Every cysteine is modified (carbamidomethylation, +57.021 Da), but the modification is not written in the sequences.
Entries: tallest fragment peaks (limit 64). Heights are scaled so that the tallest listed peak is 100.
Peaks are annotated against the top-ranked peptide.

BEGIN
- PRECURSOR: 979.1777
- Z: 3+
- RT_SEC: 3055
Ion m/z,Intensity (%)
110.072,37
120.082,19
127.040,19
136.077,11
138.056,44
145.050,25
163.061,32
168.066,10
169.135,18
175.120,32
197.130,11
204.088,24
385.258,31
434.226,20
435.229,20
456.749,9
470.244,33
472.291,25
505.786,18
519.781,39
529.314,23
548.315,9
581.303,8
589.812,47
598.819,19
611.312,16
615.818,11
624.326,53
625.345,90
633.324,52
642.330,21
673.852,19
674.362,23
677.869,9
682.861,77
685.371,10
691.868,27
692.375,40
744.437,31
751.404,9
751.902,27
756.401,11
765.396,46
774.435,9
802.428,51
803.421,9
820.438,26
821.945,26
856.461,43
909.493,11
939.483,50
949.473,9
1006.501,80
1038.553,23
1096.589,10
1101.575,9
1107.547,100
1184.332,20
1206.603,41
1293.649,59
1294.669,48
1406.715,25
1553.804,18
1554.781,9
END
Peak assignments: 175.120 is y1 +R | 385.258 is y3 +PI | 472.291 is y4 +S | 529.314 is y5 +G | 692.375 is y6 +Y | 820.438 is y7 +Q | 949.473 is y8 +E | 1006.501 is y9 +G | 1107.547 is y10 +T | 1206.603 is y11 +V | 1293.649 is y12 +S | 1406.715 is y13 +L | 1553.804 is y14 +F | 674.362 is b6 | 802.428 is b7 +Q | 939.483 is b8 +H | 470.244 is b8^2 | 1038.553 is b9 +V | 519.781 is b9^2 | 598.819 is b11^2 +GT | 642.330 is b12^2 +S | 691.868 is b13^2 +V | 765.396 is b14^2 +F | 821.945 is b15^2 +L | 589.812 is b11-18^2 | 633.324 is b12-18^2 | 682.861 is b13-18^2 | 756.401 is b14-18^2 | 856.461 is b16-18^2 | 435.229 is TSVF internal | 110.072 is H immonium | 120.082 is F immonium | 136.077 is Y immonium
Leading candidate: EAAVRFQHVGTSVFLSVTGEQYGSPIR (99%)
Mods: none
Elemental formula: C131H203N37O40
Intensity explained: 65%
Protein match: Stromal cell-derived factor 2-like protein 1 (SDF2L1, Q9HCN8)
Location: 157-183
Species: Homo sapiens
Neutral mass: 2934.511 Da
Residues whose order the peaks leave open: E1-F6, G10-T11, P25-I26

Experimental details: Species of origin: Homo sapiens. Enzymatic digestion was performed using trypsin. Fragment ions were generated by HCD.